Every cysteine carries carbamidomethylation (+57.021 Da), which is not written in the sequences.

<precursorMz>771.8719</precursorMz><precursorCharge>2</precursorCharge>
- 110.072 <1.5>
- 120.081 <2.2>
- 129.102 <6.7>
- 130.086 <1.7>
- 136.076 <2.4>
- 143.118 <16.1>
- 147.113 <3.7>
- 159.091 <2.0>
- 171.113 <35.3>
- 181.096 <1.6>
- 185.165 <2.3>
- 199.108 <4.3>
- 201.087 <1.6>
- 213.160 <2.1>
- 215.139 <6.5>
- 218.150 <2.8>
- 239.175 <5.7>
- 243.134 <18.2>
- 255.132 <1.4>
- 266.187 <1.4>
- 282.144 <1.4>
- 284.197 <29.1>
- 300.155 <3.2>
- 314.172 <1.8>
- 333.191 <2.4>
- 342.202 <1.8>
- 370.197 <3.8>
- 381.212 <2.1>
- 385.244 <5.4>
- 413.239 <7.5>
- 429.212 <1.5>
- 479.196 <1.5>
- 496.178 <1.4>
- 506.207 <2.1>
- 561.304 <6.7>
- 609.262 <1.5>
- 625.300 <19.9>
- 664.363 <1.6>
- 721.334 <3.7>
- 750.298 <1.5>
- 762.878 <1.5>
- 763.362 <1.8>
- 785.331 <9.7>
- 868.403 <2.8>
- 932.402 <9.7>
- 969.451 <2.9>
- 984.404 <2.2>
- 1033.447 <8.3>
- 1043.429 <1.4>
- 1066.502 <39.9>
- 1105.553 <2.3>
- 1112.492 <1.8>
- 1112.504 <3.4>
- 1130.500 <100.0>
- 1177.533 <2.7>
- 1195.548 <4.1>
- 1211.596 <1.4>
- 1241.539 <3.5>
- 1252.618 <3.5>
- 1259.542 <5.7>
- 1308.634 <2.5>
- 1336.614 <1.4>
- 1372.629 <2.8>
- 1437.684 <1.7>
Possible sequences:
- AVLEPTFCPM(+15.99)YAK	99%
Mods: oxidation on M10
Formula: C70H107N15O20S2
Intensity explained: 88%
Backbone bonds with an ion: 10 of 12
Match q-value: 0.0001
Neutral mass: 1541.729 Da
Residues whose order the peaks leave open: A1-V2, P9-M10
Fragment matches:
- 110.072 <1.5> <?>
- 120.081 <2.2> <Imm-F>
- 129.102 <6.7> <y1-H2O>
- 130.086 <1.7> <y1-NH3>
- 136.076 <2.4> <Imm-Y>
- 143.118 <16.1> <a2>
- 147.113 <3.7> <y1>
- 159.091 <2.0> <?>
- 171.113 <35.3> <b2>
- 181.096 <1.6> <int. PT-H2O>
- 185.165 <2.3> <int. VL-CO>
- 199.108 <4.3> <int. PT>
- 201.087 <1.6> <?>
- 213.160 <2.1> <int. VL>
- 215.139 <6.5> <int. LE-CO>
- 218.150 <2.8> <y2>
- 239.175 <5.7> <?>
- 243.134 <18.2> <int. LE>
- 255.132 <1.4> <?>
- 266.187 <1.4> <b3-H2O>
- 282.144 <1.4> <?>
- 284.197 <29.1> <b3>
- 300.155 <3.2> <?>
- 314.172 <1.8> <?>
- 333.191 <2.4> <?>
- 342.202 <1.8> <int. VLE>
- 370.197 <3.8> <?>
- 381.212 <2.1> <y3>
- 385.244 <5.4> <a4>
- 413.239 <7.5> <b4>
- 429.212 <1.5> <?>
- 479.196 <1.5> <int. PM(+15.99)YA>
- 496.178 <1.4> <?>
- 506.207 <2.1> <int. PTFC>
- 561.304 <6.7> <y5-CH4SO>
- 609.262 <1.5> <?>
- 625.300 <19.9> <y5>
- 664.363 <1.6> <?>
- 721.334 <3.7> <y6-CH4SO>
- 750.298 <1.5> <int. PTFCPM(+15.99)>
- 762.878 <1.5> <?>
- 763.362 <1.8> <p-NH3++>
- 785.331 <9.7> <y6>
- 868.403 <2.8> <y7-CH4SO>
- 932.402 <9.7> <y7>
- 969.451 <2.9> <y8-CH4SO>
- 984.404 <2.2> <?>
- 1033.447 <8.3> <y8>
- 1043.429 <1.4> <?>
- 1066.502 <39.9> <y9-CH4SO>
- 1105.553 <2.3> <?>
- 1112.492 <1.8> <y9-H2O>
- 1112.504 <3.4> <?>
- 1130.500 <100.0> <y9>
- 1177.533 <2.7> <?>
- 1195.548 <4.1> <y10-CH4SO>
- 1211.596 <1.4> <?>
- 1241.539 <3.5> <y10-H2O>
- 1252.618 <3.5> <?>
- 1259.542 <5.7> <y10>
- 1308.634 <2.5> <y11-CH4SO>
- 1336.614 <1.4> <?>
- 1372.629 <2.8> <y11>
- 1437.684 <1.7> <?>

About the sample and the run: The origin of the sample is Arabidopsis thaliana. The sample: strain: Col-0; material: root; treatment: biotin 150 µM, 1 h; extract: streptavidin pull-down of biotinylated proteins. Digestion was done with trypsin. MS/MS acquired on Q Exactive HF. Multiply charged fragments may be listed at their singly charged m/z, since the data were charge-deconvoluted.